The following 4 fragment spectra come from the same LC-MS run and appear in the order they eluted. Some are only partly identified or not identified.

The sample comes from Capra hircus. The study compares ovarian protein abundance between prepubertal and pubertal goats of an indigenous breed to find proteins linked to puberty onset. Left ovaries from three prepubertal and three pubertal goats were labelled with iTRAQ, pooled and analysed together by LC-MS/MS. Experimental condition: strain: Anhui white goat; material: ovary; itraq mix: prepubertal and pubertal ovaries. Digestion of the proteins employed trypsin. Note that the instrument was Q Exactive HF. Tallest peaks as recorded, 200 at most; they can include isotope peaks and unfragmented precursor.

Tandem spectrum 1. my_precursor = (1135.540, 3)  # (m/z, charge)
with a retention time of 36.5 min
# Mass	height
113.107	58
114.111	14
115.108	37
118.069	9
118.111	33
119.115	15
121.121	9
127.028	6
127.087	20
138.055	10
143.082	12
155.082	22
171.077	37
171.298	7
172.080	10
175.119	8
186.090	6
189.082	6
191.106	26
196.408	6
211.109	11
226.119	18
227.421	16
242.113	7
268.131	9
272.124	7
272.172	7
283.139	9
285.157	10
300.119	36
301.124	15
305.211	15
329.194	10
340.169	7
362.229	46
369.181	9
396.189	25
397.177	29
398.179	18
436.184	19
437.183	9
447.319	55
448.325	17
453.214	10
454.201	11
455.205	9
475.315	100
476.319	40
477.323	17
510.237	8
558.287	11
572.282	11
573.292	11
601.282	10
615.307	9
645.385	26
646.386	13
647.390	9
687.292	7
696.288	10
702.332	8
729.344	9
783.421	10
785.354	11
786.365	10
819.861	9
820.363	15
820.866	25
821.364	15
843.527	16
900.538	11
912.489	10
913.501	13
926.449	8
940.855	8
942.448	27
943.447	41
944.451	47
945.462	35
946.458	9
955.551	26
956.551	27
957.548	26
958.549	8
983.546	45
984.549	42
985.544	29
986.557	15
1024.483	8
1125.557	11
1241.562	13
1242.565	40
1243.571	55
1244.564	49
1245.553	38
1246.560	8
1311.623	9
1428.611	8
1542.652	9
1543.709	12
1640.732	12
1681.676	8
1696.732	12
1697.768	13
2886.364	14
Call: [+304.2054]-GLP[+15.9949]GP[+15.9949]PGAP[+15.9949]GPQGFQGPP[+15.9949]GEP[+15.9949]GEPGASGPM[+15.9949]GPR, outside chance, 15% / [+304.2054]-GLP[+15.9949]GPP[+15.9949]GAP[+15.9949]GP[+15.9949]QGFQGPPGEP[+15.9949]GEPGASGPM[+15.9949]GPR, outside chance, 15% / other, favoured, 70%
Localization is not certain.
Assignments, taking the likeliest candidate:
113.107: reporter
114.111: reporter
115.108: reporter
118.111: reporter
119.115: reporter
121.121: reporter
175.119: y1
226.119: int. PGA
242.113: int. GAP[+15.9949]
268.131: int. GP[+15.9949]P
272.172: y2
283.139: int. GPQ
300.119: int. P[+15.9949]GE
301.124: int. P[+15.9949]GE iso1
305.211: whole tag
329.194: y3
362.229: b1
396.189: int. P[+15.9949]GPQ
447.319: a2
448.325: a2 iso1
475.315: b2
476.319: b2 iso1
477.323: b2 iso2
645.385: b4
646.386: b4 iso1
647.390: b4 iso2
942.448: y10
955.551: a8
956.551: a8 iso1
957.548: a8 iso2
958.549: a8 iso3
983.546: b8
984.549: b8 iso1
985.544: b8 iso2
1241.562: y13

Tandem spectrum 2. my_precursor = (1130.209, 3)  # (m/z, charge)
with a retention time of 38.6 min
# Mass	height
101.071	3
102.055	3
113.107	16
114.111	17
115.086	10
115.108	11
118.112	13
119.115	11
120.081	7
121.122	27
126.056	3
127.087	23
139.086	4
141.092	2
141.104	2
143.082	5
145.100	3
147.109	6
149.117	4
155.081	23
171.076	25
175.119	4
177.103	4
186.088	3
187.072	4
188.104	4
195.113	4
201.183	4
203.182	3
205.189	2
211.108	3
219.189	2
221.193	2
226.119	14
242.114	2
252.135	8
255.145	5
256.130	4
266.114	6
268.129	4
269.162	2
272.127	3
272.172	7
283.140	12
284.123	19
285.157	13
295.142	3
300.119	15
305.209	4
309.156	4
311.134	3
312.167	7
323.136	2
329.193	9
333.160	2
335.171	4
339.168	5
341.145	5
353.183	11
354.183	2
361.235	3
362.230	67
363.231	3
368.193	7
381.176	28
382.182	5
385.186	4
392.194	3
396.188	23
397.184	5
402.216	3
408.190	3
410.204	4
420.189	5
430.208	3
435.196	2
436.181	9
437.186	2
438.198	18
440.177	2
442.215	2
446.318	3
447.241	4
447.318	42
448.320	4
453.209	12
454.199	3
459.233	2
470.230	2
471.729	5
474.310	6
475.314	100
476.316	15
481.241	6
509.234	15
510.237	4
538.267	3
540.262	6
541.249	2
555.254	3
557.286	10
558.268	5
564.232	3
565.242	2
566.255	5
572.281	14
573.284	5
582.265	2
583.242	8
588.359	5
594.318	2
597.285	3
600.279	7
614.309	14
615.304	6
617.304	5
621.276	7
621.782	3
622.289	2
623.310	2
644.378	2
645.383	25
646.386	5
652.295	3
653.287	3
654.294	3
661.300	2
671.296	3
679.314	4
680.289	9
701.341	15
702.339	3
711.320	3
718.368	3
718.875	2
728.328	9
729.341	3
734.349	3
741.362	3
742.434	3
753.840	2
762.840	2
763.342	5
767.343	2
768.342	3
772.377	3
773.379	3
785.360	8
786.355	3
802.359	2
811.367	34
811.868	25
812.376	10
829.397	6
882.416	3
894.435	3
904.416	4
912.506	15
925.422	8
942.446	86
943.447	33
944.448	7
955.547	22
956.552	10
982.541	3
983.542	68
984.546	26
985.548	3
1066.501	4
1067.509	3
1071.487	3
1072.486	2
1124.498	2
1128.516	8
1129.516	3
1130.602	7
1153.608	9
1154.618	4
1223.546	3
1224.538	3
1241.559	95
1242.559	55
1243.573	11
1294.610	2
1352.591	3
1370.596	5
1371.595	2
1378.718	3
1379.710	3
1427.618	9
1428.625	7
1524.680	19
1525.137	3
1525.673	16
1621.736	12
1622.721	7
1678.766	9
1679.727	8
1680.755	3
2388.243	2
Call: [+304.2054]-GLP[+15.9949]GPP[+15.9949]GAP[+15.9949]GPQGFQGPPGEP[+15.9949]GEP[+15.9949]GASGPMGPR, favoured, 70% / [+304.2054]-GLP[+15.9949]GP[+15.9949]PGAP[+15.9949]GPQGFQGPPGEP[+15.9949]GEP[+15.9949]GASGPMGPR, outside chance, 5% / other, outside chance, 25%
Localization is not certain.
Assignments, taking the likeliest candidate:
101.071: imm(Q)
102.055: imm(E)
113.107: reporter
114.111: reporter
115.108: reporter
118.112: reporter
119.115: reporter
121.122: reporter
127.087: int. GP-28
143.082: int. P[+15.9949]G-28
155.081: int. GP
171.076: int. P[+15.9949]G
175.119: y1
186.088: int. QG
187.072: int. GE
195.113: int. PP
211.108: int. PP[+15.9949]
226.119: int. PQ
242.114: int. P[+15.9949]GA
252.135: int. GPP
255.145: y2-17
266.114: int. PGE-18
268.129: int. P[+15.9949]GP
272.172: y2
283.140: int. GPQ
284.123: int. PGE
300.119: int. GEP[+15.9949]
309.156: int. GPPG
312.167: y3-17
329.193: y3
339.168: int. PP[+15.9949]GA
362.230: b1
363.231: b1 iso1
381.176: int. P[+15.9949]GPP[+15.9949]
382.182: int. P[+15.9949]GPP[+15.9949] iso1
396.188: int. P[+15.9949]GPQ
430.208: int. PQGF
438.198: int. P[+15.9949]GPP[+15.9949]G
447.318: a2
448.320: a2 iso1
453.209: int. P[+15.9949]GPQG
471.729: y10^2
475.314: b2
476.316: b2 iso1
509.234: int. P[+15.9949]GPP[+15.9949]GA
510.237: int. P[+15.9949]GPP[+15.9949]GA iso1
540.262: y5-17
557.286: y5
558.268: int. PQGFQ
588.359: b3
597.285: y6-17
600.279: int. P[+15.9949]GPQGF
614.309: y6
621.276: y13^2
621.782: y13^2 iso1
645.383: b4
646.386: b4 iso1
701.341: y7
702.339: y7 iso1
742.434: b5
753.840: y16-18^2
762.840: y16^2
772.377: y8
802.359: y17-18^2
811.367: y17^2
811.868: y17^2 iso1
812.376: y17^2 iso2
829.397: y9
912.506: b7
925.422: y10-17
942.446: y10
943.447: y10 iso1
944.448: y10 iso2
955.547: a8
956.552: a8 iso1
983.542: b8
984.546: b8 iso1
985.548: b8 iso2
1071.487: y11
1072.486: y11 iso1
1128.516: y12
1129.516: y12 iso1
1153.608: b10
1154.618: b10 iso1
1223.546: y13-18
1224.538: y13-18 iso1
1241.559: y13
1242.559: y13 iso1
1243.573: y13 iso2
1352.591: y14-18
1370.596: y14
1371.595: y14 iso1
1378.718: b12
1379.710: b12 iso1
1427.618: y15
1428.625: y15 iso1
1524.680: y16
1525.673: y16 iso1
1621.736: y17
1678.766: y18

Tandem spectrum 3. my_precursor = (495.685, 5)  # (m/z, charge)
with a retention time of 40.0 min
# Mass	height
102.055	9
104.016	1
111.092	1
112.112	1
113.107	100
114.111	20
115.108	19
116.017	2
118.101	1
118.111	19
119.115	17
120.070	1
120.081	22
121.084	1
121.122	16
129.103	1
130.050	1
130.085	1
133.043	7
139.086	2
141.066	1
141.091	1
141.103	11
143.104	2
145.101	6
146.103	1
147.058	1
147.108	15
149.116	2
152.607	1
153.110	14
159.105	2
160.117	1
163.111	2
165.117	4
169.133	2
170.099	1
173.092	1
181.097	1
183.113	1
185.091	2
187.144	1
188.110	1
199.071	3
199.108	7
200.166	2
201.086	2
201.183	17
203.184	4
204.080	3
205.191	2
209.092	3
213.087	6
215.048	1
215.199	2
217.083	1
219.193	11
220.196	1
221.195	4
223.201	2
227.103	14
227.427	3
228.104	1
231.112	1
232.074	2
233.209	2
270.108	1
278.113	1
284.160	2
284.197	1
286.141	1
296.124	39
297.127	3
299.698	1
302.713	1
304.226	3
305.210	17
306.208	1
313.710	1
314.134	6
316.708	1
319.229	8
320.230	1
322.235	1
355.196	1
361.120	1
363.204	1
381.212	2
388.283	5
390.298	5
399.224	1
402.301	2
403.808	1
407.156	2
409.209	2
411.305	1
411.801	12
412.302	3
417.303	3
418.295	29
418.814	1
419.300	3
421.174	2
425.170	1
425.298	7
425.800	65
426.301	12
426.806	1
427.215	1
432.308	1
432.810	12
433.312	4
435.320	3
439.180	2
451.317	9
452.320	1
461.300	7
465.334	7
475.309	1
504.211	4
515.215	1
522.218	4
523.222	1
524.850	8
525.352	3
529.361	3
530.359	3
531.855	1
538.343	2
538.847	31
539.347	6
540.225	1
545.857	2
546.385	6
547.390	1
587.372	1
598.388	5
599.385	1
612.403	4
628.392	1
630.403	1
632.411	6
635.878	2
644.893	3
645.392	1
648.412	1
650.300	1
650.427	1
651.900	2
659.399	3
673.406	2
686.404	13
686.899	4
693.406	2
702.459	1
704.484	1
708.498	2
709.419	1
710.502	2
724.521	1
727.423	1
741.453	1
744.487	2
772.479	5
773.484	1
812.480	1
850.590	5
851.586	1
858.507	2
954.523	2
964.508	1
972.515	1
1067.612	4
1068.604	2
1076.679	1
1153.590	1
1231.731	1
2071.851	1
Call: [+304.2054]-LK[+304.2054]PEPD[+14.0157]TLC[+57.0215]AEFK[+304.2054], uncertain, 60% / [+304.2054]-LK[+304.2054]PEPDTLC[+57.0215]AE[+14.0157]FK[+304.2054], outside chance, 15% / other, outside chance, 25%
Localization is not certain.
Assignments, taking the likeliest candidate:
102.055: imm(E)
113.107: reporter
114.111: reporter
115.108: reporter
118.101: reporter
118.111: reporter
119.115: reporter
121.122: reporter
133.043: imm(C(cam))
299.698: y2^2
305.210: whole tag
390.298: a1
418.295: b1
419.300: b1 iso1
425.800: b2^2
426.301: b2^2 iso1
426.806: b2^2 iso2
451.317: y1
452.320: y1 iso1
504.211: int. D[+14.0157]TLC[+57.0215]
538.847: b4^2
539.347: b4^2 iso1
587.372: b5^2
598.388: y2
651.900: b6^2
659.399: int. K[+304.2054]PE
693.406: b7-18^2
709.419: y3-18
727.423: y3
850.590: b2
851.586: b2 iso1
1076.679: b4

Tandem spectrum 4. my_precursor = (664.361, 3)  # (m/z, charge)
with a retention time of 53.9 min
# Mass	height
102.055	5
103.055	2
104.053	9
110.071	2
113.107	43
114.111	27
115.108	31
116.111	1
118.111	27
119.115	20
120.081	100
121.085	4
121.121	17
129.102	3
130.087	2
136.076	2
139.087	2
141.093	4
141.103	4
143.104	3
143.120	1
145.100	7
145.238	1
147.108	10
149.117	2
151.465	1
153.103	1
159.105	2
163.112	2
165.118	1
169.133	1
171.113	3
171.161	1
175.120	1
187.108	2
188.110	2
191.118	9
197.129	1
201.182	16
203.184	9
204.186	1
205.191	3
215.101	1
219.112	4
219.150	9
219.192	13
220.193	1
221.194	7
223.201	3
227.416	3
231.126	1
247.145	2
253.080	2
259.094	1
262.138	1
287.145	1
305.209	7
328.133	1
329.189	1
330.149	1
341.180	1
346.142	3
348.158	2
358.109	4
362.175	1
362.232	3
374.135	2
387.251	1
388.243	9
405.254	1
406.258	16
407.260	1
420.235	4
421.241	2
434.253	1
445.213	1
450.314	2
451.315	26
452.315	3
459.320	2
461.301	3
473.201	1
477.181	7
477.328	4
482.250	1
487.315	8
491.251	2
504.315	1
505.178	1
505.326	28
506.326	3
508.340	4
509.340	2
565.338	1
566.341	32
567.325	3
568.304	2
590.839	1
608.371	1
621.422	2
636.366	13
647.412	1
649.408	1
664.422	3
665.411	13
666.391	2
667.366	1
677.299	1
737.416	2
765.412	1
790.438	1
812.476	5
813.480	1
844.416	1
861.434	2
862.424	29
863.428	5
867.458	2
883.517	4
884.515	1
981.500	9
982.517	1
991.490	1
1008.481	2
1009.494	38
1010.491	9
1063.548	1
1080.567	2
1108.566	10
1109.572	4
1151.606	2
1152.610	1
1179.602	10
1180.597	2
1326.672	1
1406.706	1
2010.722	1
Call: [+304.2054]-TVMEN[-17.0265]FVAFVDK[+304.2054], probable, 90%
Assignments:
102.055: imm(E)
104.053: imm(M)
113.107: reporter
114.111: reporter
115.108: reporter
116.111: reporter
118.111: reporter
119.115: reporter
121.121: reporter
171.113: int. VA
187.108: int. VD-28
191.118: int. AF-28
215.101: int. VD
219.112: int. AF
219.150: int. FV-28
247.145: int. FV
305.209: whole tag
374.135: int. EN[-17.0265]F
406.258: b1
407.260: b1 iso1
451.315: y1
452.315: y1 iso1
473.201: int. EN[-17.0265]FV
477.328: a2
487.315: b2-18
505.326: b2
506.326: b2 iso1
565.338: y7^2
566.341: y2
608.371: a3
636.366: b3
647.412: y3-18
737.416: a4
765.412: b4
812.476: y4
813.480: y4 iso1
844.416: b5-18
862.424: b5
863.428: b5 iso1
883.517: y5
884.515: y5 iso1
981.500: a6
991.490: b6-18
1009.494: b6
1010.491: b6 iso1
1080.567: a7
1108.566: b7
1109.572: b7 iso1
1151.606: a8
1152.610: a8 iso1
1179.602: b8
1180.597: b8 iso1
1326.672: b9